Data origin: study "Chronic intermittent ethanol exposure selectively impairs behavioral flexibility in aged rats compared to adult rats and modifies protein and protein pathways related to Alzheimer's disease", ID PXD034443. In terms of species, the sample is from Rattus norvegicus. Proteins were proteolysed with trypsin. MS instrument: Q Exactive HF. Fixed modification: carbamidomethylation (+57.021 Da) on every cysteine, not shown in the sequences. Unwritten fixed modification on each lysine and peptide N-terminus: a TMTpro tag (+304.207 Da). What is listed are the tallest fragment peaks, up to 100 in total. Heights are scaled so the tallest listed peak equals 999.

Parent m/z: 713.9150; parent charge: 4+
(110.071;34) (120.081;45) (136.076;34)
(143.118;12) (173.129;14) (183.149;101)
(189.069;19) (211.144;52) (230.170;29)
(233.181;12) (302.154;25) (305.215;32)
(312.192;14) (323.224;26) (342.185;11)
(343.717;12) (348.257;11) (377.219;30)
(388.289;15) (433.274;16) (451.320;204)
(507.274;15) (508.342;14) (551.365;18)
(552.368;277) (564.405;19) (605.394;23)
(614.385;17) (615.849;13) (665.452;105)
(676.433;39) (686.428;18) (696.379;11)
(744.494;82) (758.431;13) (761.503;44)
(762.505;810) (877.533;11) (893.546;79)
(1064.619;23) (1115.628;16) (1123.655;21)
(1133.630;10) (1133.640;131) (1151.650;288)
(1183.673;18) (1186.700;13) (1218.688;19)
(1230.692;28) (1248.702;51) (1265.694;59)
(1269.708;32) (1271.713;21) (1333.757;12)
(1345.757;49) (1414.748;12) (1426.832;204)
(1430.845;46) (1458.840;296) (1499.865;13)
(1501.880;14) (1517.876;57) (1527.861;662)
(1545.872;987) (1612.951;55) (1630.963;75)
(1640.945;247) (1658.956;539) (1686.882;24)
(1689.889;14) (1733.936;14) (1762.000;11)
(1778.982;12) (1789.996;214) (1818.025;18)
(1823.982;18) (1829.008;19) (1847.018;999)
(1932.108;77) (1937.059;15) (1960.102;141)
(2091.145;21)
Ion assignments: 183.149 -> int. PL-CO | 189.069 -> int. MG | 211.144 -> int. PL | 302.154 -> int. IMG | 305.215 -> cleaved tag | 312.192 -> int. PLT | 342.185 -> int. LMP | 343.717 -> b4(2+) | 433.274 -> b2 | 451.320 -> y1 | 552.368 -> y2 | 615.849 -> b10-H2O(2+) | 665.452 -> y3 | 686.428 -> b4 | 744.494 -> y4-H2O | 762.505 -> y4 | 893.546 -> y5 | 1064.619 -> b8 | 1123.655 -> a9 | 1133.640 -> b9-H2O | 1151.650 -> b9 | 1230.692 -> b10-H2O | 1248.702 -> b10 | 1345.757 -> b11 | 1426.832 -> precursor(2+) | 1430.845 -> a12 | 1458.840 -> b12 | 1517.876 -> a13 | 1527.861 -> b13-H2O | 1545.872 -> b13 | 1630.963 -> a14 | 1640.945 -> b14-H2O | 1658.956 -> b14 | 1762.000 -> a15 | 1789.996 -> b15 | 1829.008 -> b16-H2O | 1847.018 -> b16 | 1932.108 -> a17 | 1960.102 -> b17 | 2091.145 -> b18
Likeliest peptide: GAPRPPPSSPPLSIMGLMPLTK (high, 99%)
PTMs: only the fixed ones
Formula: C117[13C]14H220N28[15N]4O33S2
Theoretical neutral mass: 2851.6313 Da
Explained intensity: 89%
Bond coverage: 16 of 21
Neutral mass: 2851.631 Da
Order not shown by the fragments: G1-A2, P3-R4, P5-S8